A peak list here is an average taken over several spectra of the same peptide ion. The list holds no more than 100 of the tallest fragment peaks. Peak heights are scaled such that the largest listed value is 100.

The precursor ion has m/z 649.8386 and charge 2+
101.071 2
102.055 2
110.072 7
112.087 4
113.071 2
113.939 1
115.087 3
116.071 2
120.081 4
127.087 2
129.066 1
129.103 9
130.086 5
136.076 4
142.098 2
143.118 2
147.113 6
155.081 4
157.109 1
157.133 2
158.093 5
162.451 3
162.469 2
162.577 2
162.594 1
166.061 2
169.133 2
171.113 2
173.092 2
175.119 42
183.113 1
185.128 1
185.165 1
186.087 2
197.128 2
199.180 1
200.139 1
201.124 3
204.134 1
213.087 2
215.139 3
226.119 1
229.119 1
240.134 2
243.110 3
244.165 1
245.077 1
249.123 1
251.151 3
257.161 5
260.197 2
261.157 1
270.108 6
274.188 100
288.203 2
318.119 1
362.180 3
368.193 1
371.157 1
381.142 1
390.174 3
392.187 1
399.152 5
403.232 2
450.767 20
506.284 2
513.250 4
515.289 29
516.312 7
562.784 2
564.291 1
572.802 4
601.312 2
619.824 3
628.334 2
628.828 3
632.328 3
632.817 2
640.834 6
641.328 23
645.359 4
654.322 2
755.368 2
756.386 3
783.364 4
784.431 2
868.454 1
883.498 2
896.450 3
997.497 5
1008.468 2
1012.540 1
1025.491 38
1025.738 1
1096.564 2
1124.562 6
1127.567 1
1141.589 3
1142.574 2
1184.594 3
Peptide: PGDEVREIEVR - 99%
Chemical formula: C54H91N17O20 | Intensity explained: 74% | Bond coverage: 9 of 10 | Source protein: Cell shape-determining protein MreB (mreB, P0A9X4) | Stretches of unproven order: V5-R6
Fragment ions:
Imm-E: 102.06
Imm-R-NH3: 112.09
a2: 127.09
b2: 155.08
y1-H2O: 157.11
y1-NH3: 158.09
y1: 175.12
internal-EV-CO: 201.12
internal-EV: 229.12
internal-DE: 245.08
y2-NH3: 257.16
b3: 270.11
y2: 274.19
a4: 371.16
b4-H2O: 381.14
b7++: 392.19
b4: 399.15
y3: 403.23
y7++: 450.77
y8-H2O++: 506.28
b9++: 513.25
y8++: 515.29
y4: 516.31
b10++: 562.78
y9-NH3++: 564.29
y9++: 572.80
y10++: 601.31
y5-NH3: 628.33
parent-H2O++: 640.83
parent-NH3++: 641.33
y5: 645.36
b6: 654.32
a7: 755.37
b7: 783.36
y6-NH3: 784.43
a8: 868.45
y7-NH3: 883.50
b8: 896.45
a9: 997.50
b9-NH3: 1008.47
y8-NH3: 1012.54
b9: 1025.49
a10: 1096.56
b10: 1124.56
y9-NH3: 1127.57
y10-NH3: 1184.59

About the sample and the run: Origin (species): Escherichia coli. Fragmentation was carried out by HCD.